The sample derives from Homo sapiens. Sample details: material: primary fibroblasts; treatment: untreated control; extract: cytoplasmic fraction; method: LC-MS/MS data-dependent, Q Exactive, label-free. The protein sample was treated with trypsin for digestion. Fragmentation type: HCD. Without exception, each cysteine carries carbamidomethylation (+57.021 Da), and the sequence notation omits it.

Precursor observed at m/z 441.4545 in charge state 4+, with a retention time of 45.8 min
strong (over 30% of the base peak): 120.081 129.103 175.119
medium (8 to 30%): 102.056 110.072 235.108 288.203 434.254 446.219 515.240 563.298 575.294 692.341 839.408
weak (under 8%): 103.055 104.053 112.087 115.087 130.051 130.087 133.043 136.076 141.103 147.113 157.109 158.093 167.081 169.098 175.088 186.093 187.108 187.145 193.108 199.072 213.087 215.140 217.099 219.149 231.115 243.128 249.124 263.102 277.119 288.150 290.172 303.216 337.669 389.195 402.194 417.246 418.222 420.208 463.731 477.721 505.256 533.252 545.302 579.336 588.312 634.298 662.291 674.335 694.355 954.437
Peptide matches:
1) RMTGSEFDFEEMKR	99%
Theoretical neutral mass: 1761.7814 Da; Precursor error: +4.2 ppm; Explained intensity: 64%; Backbone bonds with an ion: 12 of 13; Protein: Rab GDP dissociation inhibitor beta (GDI2, P50395); Protein's organism: Homo sapiens; Order not shown by the fragments: R1-M2
Labelled peaks: 175.119 = y1+, 303.216 = y2+, 434.254 = y3+, 563.298 = y4+, 692.341 = y5+, 839.408 = y6+, 420.208 = y6++, 954.437 = y7+, 477.721 = y7++, 288.150 = b2+, 389.195 = b3+, 446.219 = b4+, 533.252 = b5+, 662.291 = b6+, 157.109 = y1-H2O+, 158.093 = y1-NH3+, 674.335 = y5-H2O+, 337.669 = y5-H2O++, 515.240 = b5-H2O+, 418.222 = a4+, 505.256 = a5+, 634.298 = a6+, 235.108 = int. FD-CO, 249.124 = int. EF-CO, 263.102 = int. FD, 277.119 = int. EF, 102.056 = immonium E, 104.053 = immonium M, 112.087 = immonium R-NH3, 120.081 = immonium F